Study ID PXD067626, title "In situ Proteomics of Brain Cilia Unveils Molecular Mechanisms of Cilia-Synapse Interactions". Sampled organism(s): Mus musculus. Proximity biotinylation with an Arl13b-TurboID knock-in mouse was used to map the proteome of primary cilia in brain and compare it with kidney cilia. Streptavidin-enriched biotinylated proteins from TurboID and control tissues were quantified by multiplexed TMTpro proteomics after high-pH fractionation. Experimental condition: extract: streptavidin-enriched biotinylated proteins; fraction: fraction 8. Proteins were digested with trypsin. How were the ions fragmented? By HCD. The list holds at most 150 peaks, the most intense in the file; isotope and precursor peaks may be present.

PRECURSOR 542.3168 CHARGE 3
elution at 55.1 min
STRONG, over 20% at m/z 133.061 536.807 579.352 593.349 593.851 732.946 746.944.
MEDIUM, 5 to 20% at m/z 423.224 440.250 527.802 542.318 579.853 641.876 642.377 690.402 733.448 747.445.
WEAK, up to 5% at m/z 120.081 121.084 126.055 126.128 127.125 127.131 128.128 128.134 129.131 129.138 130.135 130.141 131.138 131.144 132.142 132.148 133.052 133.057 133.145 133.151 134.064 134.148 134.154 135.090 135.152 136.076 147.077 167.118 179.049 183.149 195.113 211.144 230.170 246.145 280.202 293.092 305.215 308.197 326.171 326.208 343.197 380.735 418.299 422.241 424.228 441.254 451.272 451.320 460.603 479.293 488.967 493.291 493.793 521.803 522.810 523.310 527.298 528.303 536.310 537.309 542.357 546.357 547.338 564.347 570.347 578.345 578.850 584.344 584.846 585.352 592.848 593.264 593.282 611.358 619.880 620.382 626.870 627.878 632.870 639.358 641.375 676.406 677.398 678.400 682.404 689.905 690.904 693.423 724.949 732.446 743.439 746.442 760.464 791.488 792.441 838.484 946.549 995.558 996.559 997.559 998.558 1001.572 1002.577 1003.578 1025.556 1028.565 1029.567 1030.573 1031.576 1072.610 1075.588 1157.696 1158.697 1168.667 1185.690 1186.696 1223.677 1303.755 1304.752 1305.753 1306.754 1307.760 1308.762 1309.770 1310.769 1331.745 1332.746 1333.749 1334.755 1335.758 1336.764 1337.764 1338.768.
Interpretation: (+304.21)-IEGRPGASLPPLN
Confidence: near certain
Runners-up: none
Modified residues: a TMTpro tag on the N-terminus
Chemical formula: C66[13C]7H122N18[15N]2O21
Calculated mass: 1623.9269 Da
Precursor error: +1.0 ppm
Intensity explained: 67%
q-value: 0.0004
Observed mass: 1623.929 Da
Cleavage: one end was not made by the enzyme
Annotation:
reporter ion	126.128
reporter ion	127.125
reporter ion	127.131
reporter ion	128.128
reporter ion	128.134
reporter ion	129.131
reporter ion	129.138
reporter ion	130.135
reporter ion	130.141
reporter ion	131.138
reporter ion	131.144
reporter ion	132.142
reporter ion	132.148
reporter ion	133.145
reporter ion	133.151
reporter ion	134.148
reporter ion	134.154
reporter ion	135.152
int PP-CO	167.118
int LP-CO	183.149
int PP	195.113
int LP	211.144
y2	246.145
cleaved tag	305.215
int LPP	308.197
y3-NH3	326.171
y3	343.197
b4(2+)	380.735
b1	418.299
y4-H2O	422.241
y4-NH3	423.224
y4-NH3 isotope	424.228
y4	440.250
y4 isotope	441.254
b7(2+)	493.291
b7(2+) isotope	493.793
b8-H2O(2+)	527.802
b8-H2O(2+) isotope	528.303
prec-H2O(3+)	536.310
b8(2+)	536.807
b8(2+) isotope	537.309
prec(3+)	542.318
b2	547.338
b9-H2O(2+)	584.344
b9-H2O(2+) isotope	584.846
b9-H2O(2+) 2nd isotope	585.352
b9(2+)	593.349
b9(2+) isotope	593.851
b10-H2O(2+)	632.870
b10(2+)	641.876
b10(2+) isotope	642.377
b11(2+)	690.402
b11(2+) isotope	690.904
b4-NH3	743.439
b12(2+)	746.944
b12(2+) isotope	747.445
b4	760.464
b8	1072.610
a9	1157.696
a9 isotope	1158.697
b9-NH3	1168.667
b9	1185.690
b9 isotope	1186.696